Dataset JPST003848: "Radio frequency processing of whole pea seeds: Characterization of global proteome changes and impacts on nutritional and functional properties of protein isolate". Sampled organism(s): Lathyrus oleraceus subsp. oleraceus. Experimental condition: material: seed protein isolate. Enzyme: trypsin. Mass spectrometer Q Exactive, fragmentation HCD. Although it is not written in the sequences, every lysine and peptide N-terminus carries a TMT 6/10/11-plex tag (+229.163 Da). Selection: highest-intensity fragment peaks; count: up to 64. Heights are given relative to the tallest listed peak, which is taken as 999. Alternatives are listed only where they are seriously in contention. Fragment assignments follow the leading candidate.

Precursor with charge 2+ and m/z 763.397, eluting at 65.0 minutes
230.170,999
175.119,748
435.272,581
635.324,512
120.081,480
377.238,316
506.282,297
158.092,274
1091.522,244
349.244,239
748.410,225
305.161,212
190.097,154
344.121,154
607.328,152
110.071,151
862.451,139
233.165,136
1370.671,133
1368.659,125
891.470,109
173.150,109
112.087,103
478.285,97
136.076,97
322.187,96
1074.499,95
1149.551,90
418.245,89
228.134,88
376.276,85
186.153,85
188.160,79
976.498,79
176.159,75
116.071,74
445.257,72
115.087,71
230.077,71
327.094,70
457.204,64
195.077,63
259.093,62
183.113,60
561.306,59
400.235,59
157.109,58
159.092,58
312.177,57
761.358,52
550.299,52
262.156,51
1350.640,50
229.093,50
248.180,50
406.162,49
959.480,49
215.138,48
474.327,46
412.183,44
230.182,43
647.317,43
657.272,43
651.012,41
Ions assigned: 112.09 [R-NH3 immonium], 120.08 [F immonium], 157.11 [y1-H2O], 158.09 [y1-NH3], 175.12 [y1], 228.13 [int. LN], 229.09 [int. NN], 230.08 [int. ND], 230.17 [tag ion], 259.09 [int. EE], 305.16 [y2-NH3], 322.19 [y2], 344.12 [int. NND], 349.24 [a1], 377.24 [b1], 418.25 [y3-NH3], 435.27 [y3], 457.20 [int. LNND], 478.29 [a2], 506.28 [b2], 550.30 [y4], 607.33 [a3], 635.32 [b3], 647.32 [y5-NH3], 748.41 [b4], 761.36 [y6-NH3], 862.45 [b5], 891.47 [y7], 976.50 [b6], 1074.50 [b7-NH3], 1091.52 [b7], 1149.55 [y9]
Putative IDs: {"FEELNNDLFR": "near certain"}
Modified residues: only the fixed ones; Elemental formula: C66[13C]4H105N16[15N]O21; Backbone bonds with an ion: 9 of 9; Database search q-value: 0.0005; Neutral mass: 1524.779 Da; Residues whose order the peaks leave open: none